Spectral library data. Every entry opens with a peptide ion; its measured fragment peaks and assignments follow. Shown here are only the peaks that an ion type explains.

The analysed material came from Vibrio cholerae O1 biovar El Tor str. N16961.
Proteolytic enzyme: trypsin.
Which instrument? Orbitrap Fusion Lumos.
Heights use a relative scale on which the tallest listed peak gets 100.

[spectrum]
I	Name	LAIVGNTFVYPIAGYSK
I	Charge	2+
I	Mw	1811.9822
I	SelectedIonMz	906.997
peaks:
(120.081, 15%) [imm F]
(129.102, 17%) [y1-H2O]
(136.076, 28%) [imm Y]
(147.113, 11%) [y1]
(157.134, 17%) [a2]
(185.129, 51%) [b2]
(234.145, 15%) [y2]
(298.213, 42%) [b3]
(341.219, 8%) [internal AIVG]
(454.233, 24%) [y4]
(525.268, 41%) [y5]
(735.404, 100%) [y7]
(898.467, 64%) [y8]
(997.536, 28%) [y9]
(1144.606, 29%) [y10]
(1245.659, 9%) [y11]
(1359.701, 9%) [y12]
(1399.696, 11%) [y13-NH3]
(1416.719, 24%) [y13]
ID confidence: near certain, 99%

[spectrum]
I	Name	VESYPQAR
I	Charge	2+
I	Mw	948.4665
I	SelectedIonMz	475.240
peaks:
(175.118, 43%) [y1]
(201.123, 69%) [a2]
(229.119, 37%) [b2]
(471.267, 77%) [y4]
(721.364, 100%) [y6]
(850.405, 32%) [y7]
ID confidence: near certain, 99%

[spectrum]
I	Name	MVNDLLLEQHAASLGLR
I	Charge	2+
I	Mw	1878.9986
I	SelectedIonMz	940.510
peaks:
(101.071, 28%) [imm Q]
(110.071, 41%) [imm H]
(175.119, 100%) [y1]
(203.121, 33%) [a2]
(288.203, 26%) [y2]
(343.160, 30%) [internal NDL]
(345.223, 21%) [y3]
(371.193, 25%) [internal LEQ]
(824.471, 34%) [y8]
(825.461, 20%) [y15 2+]
(1081.571, 56%) [y10]
(1193.581, 21%) [b10]
(1194.657, 44%) [y11]
(1307.736, 26%) [y12]
ID confidence: near certain, 99%

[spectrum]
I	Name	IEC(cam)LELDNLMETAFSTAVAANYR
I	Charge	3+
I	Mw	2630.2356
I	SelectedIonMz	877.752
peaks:
(104.053, 19%) [imm M]
(120.081, 55%) [imm F]
(136.076, 19%) [imm Y]
(175.119, 28%) [y1]
(215.140, 44%) [a2]
(243.134, 35%) [b2]
(338.182, 14%) [y2]
(343.162, 12%) [internal LDN]
(403.165, 54%) [b3]
(452.225, 24%) [y3]
(516.252, 19%) [b4]
(523.264, 50%) [y4]
(594.300, 81%) [y5]
(645.293, 28%) [b5]
(693.369, 100%) [y6]
(758.373, 25%) [b6]
(764.407, 67%) [y7]
(865.454, 60%) [y8]
(952.487, 99%) [y9]
(987.448, 33%) [b8]
(1083.507, 14%) [b9-NH3]
(1099.556, 91%) [y10]
(1170.593, 21%) [y11]
(1271.647, 19%) [y12]
ID confidence: near certain, 99%